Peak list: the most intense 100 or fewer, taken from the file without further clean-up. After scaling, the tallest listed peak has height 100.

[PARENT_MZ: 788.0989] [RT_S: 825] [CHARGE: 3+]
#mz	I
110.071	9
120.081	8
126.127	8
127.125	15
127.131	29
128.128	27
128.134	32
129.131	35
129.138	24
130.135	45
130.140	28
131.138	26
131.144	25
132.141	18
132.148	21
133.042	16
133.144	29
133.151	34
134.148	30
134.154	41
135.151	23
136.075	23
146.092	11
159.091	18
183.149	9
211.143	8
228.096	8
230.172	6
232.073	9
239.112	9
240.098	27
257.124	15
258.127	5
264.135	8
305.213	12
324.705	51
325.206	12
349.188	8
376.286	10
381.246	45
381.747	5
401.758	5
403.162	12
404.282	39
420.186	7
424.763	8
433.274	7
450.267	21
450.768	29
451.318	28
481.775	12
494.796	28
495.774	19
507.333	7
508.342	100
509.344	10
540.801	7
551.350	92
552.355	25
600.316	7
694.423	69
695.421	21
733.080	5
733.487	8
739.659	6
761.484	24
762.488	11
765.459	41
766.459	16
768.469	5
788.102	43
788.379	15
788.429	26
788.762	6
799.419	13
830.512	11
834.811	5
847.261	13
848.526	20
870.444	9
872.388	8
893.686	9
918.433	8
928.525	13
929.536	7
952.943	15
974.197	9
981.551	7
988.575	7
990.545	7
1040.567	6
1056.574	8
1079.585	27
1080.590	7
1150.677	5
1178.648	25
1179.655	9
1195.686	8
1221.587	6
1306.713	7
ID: (tmtpro)-VFPLSC(cam)AVQQYAWGK(tmtpro)
Est. probability: 99%
Monoisotopic mass: 2361.2801 Da; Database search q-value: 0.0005; Protein match: Mannose-6-phosphate isomerase (MPI, P34949); Taxon: Homo sapiens; Order not shown by the fragments: P3-L4, C6-A7
Explained peaks: 508.342 y2 | 551.350 b2 | 694.423 y3 | 130.135 reporter ion | 788.102 precursor^3+ | 765.459 y4 | 134.154 reporter ion | 404.282 b1 | 129.131 reporter ion | 133.151 reporter ion | 128.134 reporter ion | 134.148 reporter ion | 133.144 reporter ion | 127.131 reporter ion | 130.140 reporter ion | 451.318 y1 | 1079.585 b7 | 128.128 reporter ion | 131.138 reporter ion | 788.429 precursor^3+ 13C | 1178.648 b8 | 131.144 reporter ion | 552.355 b2 13C | 129.138 reporter ion | 761.484 b4 | 136.075 Imm-Y | 135.151 reporter ion | 695.421 y3 13C | 132.148 reporter ion | 848.526 b5 | 159.091 Imm-W | 132.141 reporter ion | 766.459 y4 13C | 133.042 Imm-C(cam) | 257.124 int(QQ) | 127.125 reporter ion | 928.525 y5 | 305.213 tag ion | 830.512 b5-H2O | 762.488 b4 13C | 376.286 a1 | 509.344 y2 13C | 232.073 int(C(cam)A) | 183.149 int(PL-CO) | 1179.655 b8 13C | 1056.574 y6 | 126.127 reporter ion | 211.143 int(PL) | 120.081 Imm-F | 733.487 a4 | 929.536 y5 13C | 1080.590 b7 13C | 420.186 int(QQY) | 990.545 b6-H2O | 1306.713 b9 | 788.762 precursor^3+ 13C2 | 258.127 int(QQ) 13C

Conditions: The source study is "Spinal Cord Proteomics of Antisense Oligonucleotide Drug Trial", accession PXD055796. The material is from Homo sapiens. Sample details: run type: fraction series; material: spinal cord tissue; extract: high-pH reversed-phase peptide fraction; fraction: 49. Protein cleavage by trypsin. Instrument used: Orbitrap Astral. Fragmentation used: HCD.